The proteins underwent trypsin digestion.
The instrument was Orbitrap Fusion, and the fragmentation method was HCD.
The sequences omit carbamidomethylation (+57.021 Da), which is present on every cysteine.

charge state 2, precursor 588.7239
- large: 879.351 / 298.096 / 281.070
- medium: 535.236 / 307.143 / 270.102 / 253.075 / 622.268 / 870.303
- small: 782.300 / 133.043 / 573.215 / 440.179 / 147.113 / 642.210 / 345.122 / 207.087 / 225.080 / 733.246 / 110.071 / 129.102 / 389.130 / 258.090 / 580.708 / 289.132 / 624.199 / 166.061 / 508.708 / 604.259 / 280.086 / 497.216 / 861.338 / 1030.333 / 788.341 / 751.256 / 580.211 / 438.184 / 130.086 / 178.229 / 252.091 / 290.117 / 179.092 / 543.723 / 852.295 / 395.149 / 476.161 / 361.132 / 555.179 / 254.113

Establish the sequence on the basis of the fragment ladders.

In neutral form, the 2+ precursor at m/z 588.7239 has a mass of 1175.433 Da.

y ions in order from the C-terminus, measured from water plus a proton (19.018):
y1 147.113: +128.095 = K
y2 307.143: +160.030 = C(+57.02)
y3 438.184: +131.041 = M
y4 535.236: +97.052 = P
y5 622.268: +87.032 = S
y6 782.300: +160.032 = C(+57.02)
y7 879.351: +97.051 = P
Gap between the last y ion and the whole peptide (MH+): 297.09 = perhaps C(+57.02) + H (order unknown)

b series, read from the N-terminus, beginning at a proton (1.007):
b2 298.096: +297.089 = perhaps C(+57.02) + H (order unknown)
b3 395.149: +97.053 = P
b4 555.179: +160.030 = C(+57.02)
b5 642.210: +87.031 = S
b7 870.303: +228.093 = perhaps D + L/I, or E + V, or M + P, or N + N (order unknown)
b8 1030.333: +160.030 = C(+57.02)
Difference between MH+ less water and the last b ion: 128.10 = K

Result: (297.089 Da)PCSPMCK, incomplete where a mass is shown.

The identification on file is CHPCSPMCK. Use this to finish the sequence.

C[Carbamidomethyl]H weighs 297.090, for the gap of 297.089.
Whole peptide: calculated 1175.434 Da, measured 1175.433.

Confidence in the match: confident
What each peak is: Imm-H = 110.071, y1-H2O = 129.102, y1-NH3 = 130.086, a1 = 133.043, y1 = 147.113, internal-PC = 258.090, a2 = 270.102, b2-H2O = 280.086, y2-H2O = 289.132, y2-NH3 = 290.117, b2 = 298.096, y2 = 307.143, internal-PCS = 345.122, b6-H2O^2 = 361.132, internal-PMC = 389.130, b3 = 395.149, y3 = 438.184, y7^2 = 440.179, internal-CSPM = 476.161, y8^2 = 508.708, y4 = 535.236, b4 = 555.179, internal-PCSPM = 573.215, prec-NH3^2 = 580.211, prec-NH3^2 iso1 = 580.708, y5-H2O = 604.259, y5 = 622.268, b5-H2O = 624.199, b5 = 642.210, internal-PCSPMC = 733.246, y6 = 782.300, b7-H2O = 852.295, y7-H2O = 861.338, b7 = 870.303, y7 = 879.351, b8 = 1030.333